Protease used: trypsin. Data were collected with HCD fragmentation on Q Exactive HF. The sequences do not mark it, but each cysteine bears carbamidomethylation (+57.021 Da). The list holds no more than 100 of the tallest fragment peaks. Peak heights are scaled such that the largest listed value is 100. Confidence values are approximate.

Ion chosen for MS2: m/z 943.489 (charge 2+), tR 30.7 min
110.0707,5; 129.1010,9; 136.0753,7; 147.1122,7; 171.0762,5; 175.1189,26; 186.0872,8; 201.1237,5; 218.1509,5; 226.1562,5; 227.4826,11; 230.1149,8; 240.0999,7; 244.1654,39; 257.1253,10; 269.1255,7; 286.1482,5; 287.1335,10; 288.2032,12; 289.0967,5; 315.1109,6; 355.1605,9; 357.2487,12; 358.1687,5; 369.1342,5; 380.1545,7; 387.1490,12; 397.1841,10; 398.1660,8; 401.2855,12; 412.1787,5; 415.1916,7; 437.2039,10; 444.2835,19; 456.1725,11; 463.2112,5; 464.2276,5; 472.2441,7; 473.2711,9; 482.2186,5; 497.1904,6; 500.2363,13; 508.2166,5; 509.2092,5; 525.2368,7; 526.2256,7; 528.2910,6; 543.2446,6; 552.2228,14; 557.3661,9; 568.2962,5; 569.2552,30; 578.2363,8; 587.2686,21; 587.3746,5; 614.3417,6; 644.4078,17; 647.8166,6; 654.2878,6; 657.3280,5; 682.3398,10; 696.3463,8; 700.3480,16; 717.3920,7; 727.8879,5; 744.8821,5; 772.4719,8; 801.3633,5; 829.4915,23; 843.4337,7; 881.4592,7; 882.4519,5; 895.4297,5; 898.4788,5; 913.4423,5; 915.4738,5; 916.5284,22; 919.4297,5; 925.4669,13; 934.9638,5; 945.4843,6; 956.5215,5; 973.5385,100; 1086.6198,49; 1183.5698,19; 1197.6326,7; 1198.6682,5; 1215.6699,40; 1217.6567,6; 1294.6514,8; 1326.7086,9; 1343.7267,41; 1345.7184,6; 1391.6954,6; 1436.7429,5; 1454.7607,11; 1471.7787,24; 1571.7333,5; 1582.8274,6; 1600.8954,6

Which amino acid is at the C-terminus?
The residue is arginine (R).

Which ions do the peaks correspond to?
175.12 (y1 +R); 288.20 (y2 +L); 401.29 (y3 +L); 644.41 (y6 +GSV); 772.47 (y7 +Q); 829.49 (y8 +G); 916.53 (y9 +S); 973.54 (y10 +G); 1086.62 (y11 +L); 1215.67 (y12 +E); 1343.73 (y13 +Q); 1471.78 (y14 +Q); 186.09 (b3 +GGA); 287.13 (b4 +T); 415.19 (b5 +Q); 543.24 (b6 +Q); 913.44 (b9 +QEL); 956.52 (y10-NH3); 1326.71 (y13-NH3); 1454.76 (y14-NH3); 727.89 (y14-NH3 2+); 1582.83 (y15-NH3); 269.13 (b4-H2O); 397.18 (b5-H2O); 398.17 (b5-NH3); 525.24 (b6-H2O); 526.23 (b6-NH3); 654.29 (b7-NH3); 895.43 (b9-H2O); 934.96 (prec-NH3 2+); 230.11 (int TQ); 257.13 (int QQ); 358.17 (int TQQ)

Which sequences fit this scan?
GGATQQQELGSGQGSVLLR (near certain, 99%)

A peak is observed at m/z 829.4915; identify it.
m/z 829.4915 is identified as y8, representing the last 8 residues (GQGSVLLR), charge 1+.

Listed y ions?
y1, y2, y3, y6, y7, y8, y9, y10, y11, y12, y13 and y14.